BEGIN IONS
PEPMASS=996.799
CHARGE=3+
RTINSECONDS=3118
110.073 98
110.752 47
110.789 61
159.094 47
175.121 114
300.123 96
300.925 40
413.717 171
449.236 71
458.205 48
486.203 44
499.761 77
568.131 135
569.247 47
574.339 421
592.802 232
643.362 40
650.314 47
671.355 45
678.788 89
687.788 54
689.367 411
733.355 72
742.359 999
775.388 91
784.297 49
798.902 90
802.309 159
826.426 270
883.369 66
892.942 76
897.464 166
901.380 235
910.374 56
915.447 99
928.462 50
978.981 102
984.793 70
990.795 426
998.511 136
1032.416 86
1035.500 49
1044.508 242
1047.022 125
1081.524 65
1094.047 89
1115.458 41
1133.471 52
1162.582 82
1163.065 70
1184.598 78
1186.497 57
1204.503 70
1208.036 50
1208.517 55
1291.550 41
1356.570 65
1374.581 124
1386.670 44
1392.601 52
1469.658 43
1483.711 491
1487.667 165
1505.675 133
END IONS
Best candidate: EDGSFEHVMTASTIPSDWTAHN[+0.9840]GSAALR (99%)
Modified residues: deamidation on N22 | Elemental formula: C127H190N36O46S | Calculated mass: 2987.3356 Da | Bonds covered: 19 of 27 | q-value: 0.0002 | Measured neutral mass: 2987.375 Da | Order not shown by the fragments: E1-D2, G3-E6, G23-L27
Matched peaks: y(1) (175.12), y(6) (574.34), y(7) (689.37), y(8) (826.43), y(8)++ (413.72), y(9) (897.46), y(9)++ (449.24), y(10) (998.51), y(10)++ (499.76), y(11) (1184.60), y(11)++ (592.80), y(12)++ (650.31), y(13) (1386.67), y(14) (1483.71), y(14)++ (742.36), y(15)++ (798.90), y(17)++ (892.94), y(18)++ (928.46), y(19)++ (978.98), y(20)++ (1044.51), y(21)++ (1094.05), y(22)++ (1162.58), y(26)+++ (915.45), b(7) (802.31), b(8) (901.38), b(9) (1032.42), b(10) (1133.47), b(11) (1204.50), b(12) (1291.55), b(13) (1392.60), b(14) (1505.68), b(22)++ (1208.04), y(7)-H2O (671.36), y(14)-H2O++ (733.36), y(20)-H2O++ (1035.50), b(7)-H2O (784.30), b(8)-H2O (883.37), b(10)-H2O (1115.46), b(11)-H2O (1186.50), b(13)-H2O (1374.58), b(13)-H2O++ (687.79), b(14)-H2O (1487.67), prec-H2O+++ (990.80), internal PSD (300.12), internal PSDW (486.20), imm H (110.07), imm W (159.09)

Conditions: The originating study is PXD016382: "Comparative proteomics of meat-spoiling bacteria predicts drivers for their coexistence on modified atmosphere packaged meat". Sample conditions: material: bacterial cells; medium: meat simulation medium; time: exponential growth phase. Protease: trypsin. Which instrument and fragmentation? Q Exactive HF-X and HCD.